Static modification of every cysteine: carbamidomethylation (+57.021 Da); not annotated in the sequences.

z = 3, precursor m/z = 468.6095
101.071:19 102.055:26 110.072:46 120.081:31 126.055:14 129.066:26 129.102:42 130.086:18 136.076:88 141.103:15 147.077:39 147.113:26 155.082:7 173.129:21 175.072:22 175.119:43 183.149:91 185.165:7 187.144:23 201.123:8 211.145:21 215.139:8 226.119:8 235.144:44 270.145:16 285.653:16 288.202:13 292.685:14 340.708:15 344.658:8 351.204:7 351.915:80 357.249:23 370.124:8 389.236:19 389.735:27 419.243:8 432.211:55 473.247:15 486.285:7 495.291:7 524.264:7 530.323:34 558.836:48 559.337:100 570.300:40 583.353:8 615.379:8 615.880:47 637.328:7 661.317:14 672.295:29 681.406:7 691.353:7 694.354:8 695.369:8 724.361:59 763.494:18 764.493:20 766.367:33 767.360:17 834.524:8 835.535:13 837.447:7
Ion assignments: {"y1": 147.113, "y3": 357.249, "y6": 763.494, "y7": 834.524, "y9^2": 530.323, "y10^2": 558.836, "y11^2": 615.379, "b2": 175.072, "y1-18": 129.102, "y1-17": 130.086, "b3-18": 270.145, "a2": 147.077, "imm(Q)": 101.071, "imm(H)": 110.072}
Peptide call: SSLGPQAHLRPLK 0.99
Mods: none | Calculated monoisotopic mass: 1402.8045 Da | Precursor mass error: +1.6 ppm | Cleavages seen: 7 of 12 | Precursor neutral mass: 1402.807 Da

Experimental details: The sample material stems from Homo sapiens. The sample: strain: COLO320. Fragmentation | HCD.